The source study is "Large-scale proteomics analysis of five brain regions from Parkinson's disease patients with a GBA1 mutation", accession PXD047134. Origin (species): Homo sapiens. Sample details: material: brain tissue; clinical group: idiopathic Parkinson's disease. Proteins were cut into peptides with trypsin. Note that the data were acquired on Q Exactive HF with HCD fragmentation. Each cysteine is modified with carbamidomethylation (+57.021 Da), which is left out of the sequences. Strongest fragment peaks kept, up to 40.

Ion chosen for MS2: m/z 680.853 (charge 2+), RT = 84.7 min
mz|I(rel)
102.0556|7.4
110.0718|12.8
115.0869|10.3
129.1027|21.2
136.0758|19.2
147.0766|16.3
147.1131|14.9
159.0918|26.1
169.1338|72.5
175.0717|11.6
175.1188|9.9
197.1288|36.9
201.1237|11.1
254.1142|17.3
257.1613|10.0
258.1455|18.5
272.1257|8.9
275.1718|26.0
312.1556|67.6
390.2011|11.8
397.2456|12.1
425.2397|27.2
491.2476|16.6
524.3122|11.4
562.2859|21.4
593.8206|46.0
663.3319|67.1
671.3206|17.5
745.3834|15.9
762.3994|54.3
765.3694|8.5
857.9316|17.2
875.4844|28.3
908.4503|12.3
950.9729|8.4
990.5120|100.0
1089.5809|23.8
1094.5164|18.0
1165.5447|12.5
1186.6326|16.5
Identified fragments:
y9 990.5120
int. PV-28 169.1338
int. PVD 312.1556
y6 663.3319
y7 762.3994
y11^2+ 593.8206
int. PV 197.1288
y8 875.4844
int. PVDL 425.2397
y2 275.1718
y10 1089.5809
y5 562.2859
y1-18 129.1027
y2-17 258.1455
b3-18 254.1142
y4 491.2476
y11 1186.6326
a2 147.0766
y1 147.1131
y3 390.2011
b2 175.0717
int. PVDLV 524.3122
int. VT 201.1237
y2-18 257.1613
b3 272.1257
Assignment: SSPVDLVTATDQK - 0.99
Modified residues: none
Explained intensity: 78%
Bond coverage: 11 of 12
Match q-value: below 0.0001
Organism: Homo sapiens
Measured neutral mass: 1359.691 Da
Residues whose order the peaks leave open: none